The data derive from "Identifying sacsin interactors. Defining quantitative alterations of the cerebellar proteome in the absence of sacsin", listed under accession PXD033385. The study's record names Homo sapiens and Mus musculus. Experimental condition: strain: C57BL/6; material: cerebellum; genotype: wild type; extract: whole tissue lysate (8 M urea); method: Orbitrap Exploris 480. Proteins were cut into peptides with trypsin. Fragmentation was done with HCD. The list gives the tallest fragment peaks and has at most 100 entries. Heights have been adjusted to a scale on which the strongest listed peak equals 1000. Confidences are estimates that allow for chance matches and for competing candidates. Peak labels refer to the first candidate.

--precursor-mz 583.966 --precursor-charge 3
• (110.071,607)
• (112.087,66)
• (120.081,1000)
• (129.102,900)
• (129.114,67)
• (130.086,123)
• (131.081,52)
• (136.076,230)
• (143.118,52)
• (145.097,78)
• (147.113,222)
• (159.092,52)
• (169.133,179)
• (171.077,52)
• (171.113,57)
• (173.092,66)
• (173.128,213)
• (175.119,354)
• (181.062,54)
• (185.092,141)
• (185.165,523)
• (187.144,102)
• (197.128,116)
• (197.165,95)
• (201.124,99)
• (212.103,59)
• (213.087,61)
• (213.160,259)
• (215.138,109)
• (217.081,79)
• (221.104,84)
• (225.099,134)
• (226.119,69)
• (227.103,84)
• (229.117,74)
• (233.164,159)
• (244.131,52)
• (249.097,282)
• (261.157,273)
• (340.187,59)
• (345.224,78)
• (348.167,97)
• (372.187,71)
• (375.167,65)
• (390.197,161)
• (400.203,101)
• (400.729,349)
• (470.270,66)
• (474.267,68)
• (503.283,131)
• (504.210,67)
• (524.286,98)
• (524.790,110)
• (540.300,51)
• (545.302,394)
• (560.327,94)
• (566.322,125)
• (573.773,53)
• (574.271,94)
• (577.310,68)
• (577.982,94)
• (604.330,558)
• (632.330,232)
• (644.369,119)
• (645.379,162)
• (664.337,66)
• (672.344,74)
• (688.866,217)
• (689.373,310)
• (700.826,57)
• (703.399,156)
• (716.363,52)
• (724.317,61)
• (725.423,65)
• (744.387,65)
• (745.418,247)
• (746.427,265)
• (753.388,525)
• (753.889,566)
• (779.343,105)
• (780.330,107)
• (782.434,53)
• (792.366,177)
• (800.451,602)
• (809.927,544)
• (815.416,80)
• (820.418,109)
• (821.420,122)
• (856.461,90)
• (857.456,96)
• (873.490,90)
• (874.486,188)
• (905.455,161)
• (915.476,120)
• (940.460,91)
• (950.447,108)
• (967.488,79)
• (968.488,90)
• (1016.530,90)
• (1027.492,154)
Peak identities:
y1	147.113
y2	261.157
y2²⁺	131.081
y3	390.197
y4	503.283
y5	604.330
y6	703.399
y7	800.451
y7²⁺	400.729
y8	915.476
y9	1016.530
b2	213.160
b9	950.447
y1-H2O	129.102
y1-NH3	130.086
y2-NH3	244.131
y3-H2O	372.187
y7-H2O	782.434
b7-H2O	716.363
a2	185.165
PVTIE internal	540.300
Imm-F	120.081
Top candidate: LVESGFTTDPVTIENK [99%]
PTMs: none
Formula: C77H124N18O28
Share of listed intensity explained: 35%
Cleavages seen: 10 of 15
Protein: Immunoglobulin heavy constant mu (Ighm, P01872)
Taxon: Mus musculus
Order not fixed by the main ion series: L1-V2, E3-T7